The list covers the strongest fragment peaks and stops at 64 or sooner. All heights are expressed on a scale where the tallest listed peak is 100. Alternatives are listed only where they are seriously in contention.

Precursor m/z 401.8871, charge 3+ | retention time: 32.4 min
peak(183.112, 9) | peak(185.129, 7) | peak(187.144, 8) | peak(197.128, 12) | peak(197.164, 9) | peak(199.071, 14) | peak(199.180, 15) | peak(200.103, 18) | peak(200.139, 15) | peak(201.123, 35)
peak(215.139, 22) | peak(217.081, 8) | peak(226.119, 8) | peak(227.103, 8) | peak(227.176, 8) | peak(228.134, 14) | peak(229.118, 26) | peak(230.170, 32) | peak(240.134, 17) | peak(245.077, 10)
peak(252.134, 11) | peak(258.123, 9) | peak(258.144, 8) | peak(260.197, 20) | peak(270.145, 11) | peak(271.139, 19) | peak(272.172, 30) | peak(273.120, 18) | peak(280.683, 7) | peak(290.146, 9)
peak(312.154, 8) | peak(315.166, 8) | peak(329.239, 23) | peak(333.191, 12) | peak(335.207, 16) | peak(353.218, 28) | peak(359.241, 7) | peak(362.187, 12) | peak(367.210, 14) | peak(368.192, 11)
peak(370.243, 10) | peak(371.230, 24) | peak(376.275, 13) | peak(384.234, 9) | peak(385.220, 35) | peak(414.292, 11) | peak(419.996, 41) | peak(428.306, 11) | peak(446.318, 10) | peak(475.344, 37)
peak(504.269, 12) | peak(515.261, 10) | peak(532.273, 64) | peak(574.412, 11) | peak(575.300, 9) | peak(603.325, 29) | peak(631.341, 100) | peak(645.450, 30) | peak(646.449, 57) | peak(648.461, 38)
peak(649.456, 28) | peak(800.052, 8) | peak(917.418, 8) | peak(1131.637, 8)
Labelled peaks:
260.197 → y2 +LK
504.269 → y4 +DE
258.144 → b2 +EK
371.230 → b3 +L
240.134 → b2-H2O
353.218 → b3-H2O
Top candidate: EKLISEDELK (confidence 90%)
Mods: none
Precursor mass error: +0.0 ppm
Bonds covered: 4 of 9
Protein match: Ribosome-recycling factor (frr, Q8KC49)
Protein positions: 146-155
Residues whose order the peaks leave open: E1-K2, I4-E6, D7-E8, L9-K10

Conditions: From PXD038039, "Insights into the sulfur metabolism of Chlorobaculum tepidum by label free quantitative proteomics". Sample: Chlorobaculum tepidum TLS. Sample details: material: extracellular sulfur globules; time: 20 hours post incubation. Protease for the digest: trypsin. Fragmentation type: HCD.